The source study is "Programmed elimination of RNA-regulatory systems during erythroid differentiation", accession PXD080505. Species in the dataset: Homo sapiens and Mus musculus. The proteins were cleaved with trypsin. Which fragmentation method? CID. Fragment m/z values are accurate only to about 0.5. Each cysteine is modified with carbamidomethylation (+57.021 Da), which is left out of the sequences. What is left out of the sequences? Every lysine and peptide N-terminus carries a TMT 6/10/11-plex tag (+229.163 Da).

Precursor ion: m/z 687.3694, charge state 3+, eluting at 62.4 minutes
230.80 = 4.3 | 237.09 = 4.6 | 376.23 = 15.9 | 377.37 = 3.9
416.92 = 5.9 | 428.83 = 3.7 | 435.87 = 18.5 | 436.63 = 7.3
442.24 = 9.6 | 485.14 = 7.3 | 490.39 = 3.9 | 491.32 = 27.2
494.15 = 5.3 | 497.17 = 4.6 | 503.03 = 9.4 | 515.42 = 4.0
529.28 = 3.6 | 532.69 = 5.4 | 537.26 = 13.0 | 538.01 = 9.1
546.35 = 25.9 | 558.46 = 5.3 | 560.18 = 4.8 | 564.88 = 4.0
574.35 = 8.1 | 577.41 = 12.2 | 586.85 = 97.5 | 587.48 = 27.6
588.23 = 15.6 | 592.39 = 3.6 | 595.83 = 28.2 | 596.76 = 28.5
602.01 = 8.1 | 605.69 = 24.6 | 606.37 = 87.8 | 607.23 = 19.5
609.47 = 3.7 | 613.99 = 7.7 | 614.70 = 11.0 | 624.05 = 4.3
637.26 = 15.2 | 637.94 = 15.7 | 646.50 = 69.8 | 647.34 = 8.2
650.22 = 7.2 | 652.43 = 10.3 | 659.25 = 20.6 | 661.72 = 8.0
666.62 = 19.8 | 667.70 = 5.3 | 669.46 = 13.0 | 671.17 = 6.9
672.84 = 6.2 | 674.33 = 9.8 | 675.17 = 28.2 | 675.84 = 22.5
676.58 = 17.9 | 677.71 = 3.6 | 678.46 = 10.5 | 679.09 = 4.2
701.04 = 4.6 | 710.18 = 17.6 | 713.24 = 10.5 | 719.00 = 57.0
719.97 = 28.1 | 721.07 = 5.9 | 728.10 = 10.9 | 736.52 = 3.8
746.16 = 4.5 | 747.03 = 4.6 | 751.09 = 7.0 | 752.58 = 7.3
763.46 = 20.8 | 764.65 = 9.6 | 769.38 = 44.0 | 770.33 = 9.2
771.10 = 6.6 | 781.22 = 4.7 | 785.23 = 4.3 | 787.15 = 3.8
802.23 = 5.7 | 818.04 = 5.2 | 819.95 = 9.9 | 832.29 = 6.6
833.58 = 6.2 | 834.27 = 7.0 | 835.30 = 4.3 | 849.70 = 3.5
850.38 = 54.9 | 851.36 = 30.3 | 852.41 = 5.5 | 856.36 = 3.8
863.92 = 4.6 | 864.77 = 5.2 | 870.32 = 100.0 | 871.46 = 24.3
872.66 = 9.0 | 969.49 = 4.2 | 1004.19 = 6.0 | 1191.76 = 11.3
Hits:
1. IFSVSSPGSVTYDDK (99%)
Mods: only the fixed ones | Molecular formula: C87[13C]8H148N18[15N]2O30 | Precursor error: -0.8 ppm | Bonds covered: 11 of 14 | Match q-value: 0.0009 | From protein: Fibrocystin-L (Pkhd1l1, Q80ZA4) | Protein positions: 1438-1452 | Order not fixed by the main ion series: I1-F2, V4-S5, P7-G8
Peak annotations:
mz,ion
376.23,y1
377.37,y1 isotope
435.87,y5++
490.39,b2
491.32,y2
503.03,b8++
537.26,b9-H2O++
546.35,b9++
577.41,b3
586.85,b10-H2O++
595.83,b10++
596.76,y9-H2O++
605.69,y9++
606.37,y3
607.23,y3 isotope
646.50,b11++
719.00,b12-H2O++
728.10,b12++
763.46,b5
764.65,b5 isotope
769.38,y4
770.33,y4 isotope
850.38,b6 or y14-H2O++
870.32,y5
871.46,y5 isotope
969.49,y6